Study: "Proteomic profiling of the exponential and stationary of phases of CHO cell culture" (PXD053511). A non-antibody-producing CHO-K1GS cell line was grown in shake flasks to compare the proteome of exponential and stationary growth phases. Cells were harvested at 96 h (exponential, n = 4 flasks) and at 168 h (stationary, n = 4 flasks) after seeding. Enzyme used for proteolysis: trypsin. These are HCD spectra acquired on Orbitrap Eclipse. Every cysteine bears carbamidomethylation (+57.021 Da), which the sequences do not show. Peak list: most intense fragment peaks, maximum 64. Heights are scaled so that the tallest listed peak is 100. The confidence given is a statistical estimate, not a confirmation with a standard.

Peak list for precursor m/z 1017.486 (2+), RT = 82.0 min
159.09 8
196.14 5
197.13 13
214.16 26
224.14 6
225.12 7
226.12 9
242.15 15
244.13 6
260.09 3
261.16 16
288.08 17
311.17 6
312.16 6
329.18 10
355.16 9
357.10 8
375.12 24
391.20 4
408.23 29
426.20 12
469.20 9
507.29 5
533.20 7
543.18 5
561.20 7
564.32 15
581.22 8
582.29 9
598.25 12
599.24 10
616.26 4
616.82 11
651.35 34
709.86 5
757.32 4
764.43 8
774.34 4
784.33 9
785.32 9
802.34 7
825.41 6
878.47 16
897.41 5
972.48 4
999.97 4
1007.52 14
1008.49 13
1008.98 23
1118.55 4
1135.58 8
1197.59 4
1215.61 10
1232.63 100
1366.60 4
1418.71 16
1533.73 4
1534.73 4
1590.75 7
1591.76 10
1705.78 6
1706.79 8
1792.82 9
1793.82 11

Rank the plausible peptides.
QLSN[Deamidated]GDWPQENISGVFNK, probability 98%

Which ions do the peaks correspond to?
261.16 = y2 +NK, 408.23 = y3 +F, 507.29 = y4 +V, 564.32 = y5 +G, 651.35 = y6 +S, 764.43 = y7 +I, 878.47 = y8 +N, 1007.52 = y9 +E, 1135.58 = y10 +Q, 1232.63 = y11 +P, 616.82 = y11 2+, 1418.71 = y12 +W, 709.86 = y12 2+, 1533.73 = y13 +D, 1590.75 = y14 +G, 1705.78 = y15 +N[Deamidated], 1792.82 = y16 +S, 242.15 = b2 +QL, 329.18 = b3 +S, 616.26 = b6 +N[Deamidated]GD, 802.34 = b7 +W, 244.13 = y2-NH3, 391.20 = y3-NH3, 1118.55 = y10-NH3, 1215.61 = y11-NH3, 224.14 = b2-H2O, 225.12 = b2-NH3, 311.17 = b3-H2O, 312.16 = b3-NH3, 426.20 = b4-H2O, 598.25 = b6-H2O, 599.24 = b6-NH3, 784.33 = b7-H2O, 785.32 = b7-NH3, 1366.60 = b12-NH3, 214.16 = a2, 774.34 = a7, 1008.98 = precursor-NH3 2+, 226.12 = PQ internal, 260.09 = SN[Deamidated]G internal, 288.08 = N[Deamidated]GD internal, 355.16 = PQE internal, 375.12 = SN[Deamidated]GD internal, 469.20 = PQEN internal, 582.29 = PQENI internal, 159.09 = W immonium, 1534.73 = y13 isotope, 1591.76 = y14 isotope, 1706.79 = y15 isotope, 1793.82 = y16 isotope

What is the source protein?
Terpene cyclase/mutase family member (Lss, G3H8Y0), residues 683 to 700.

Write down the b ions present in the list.
b2, b3, b6 and b7.

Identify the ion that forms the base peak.
mz=1232.63; ion=y11; description=the last 11 residues (PQENISGVFNK), charge 1+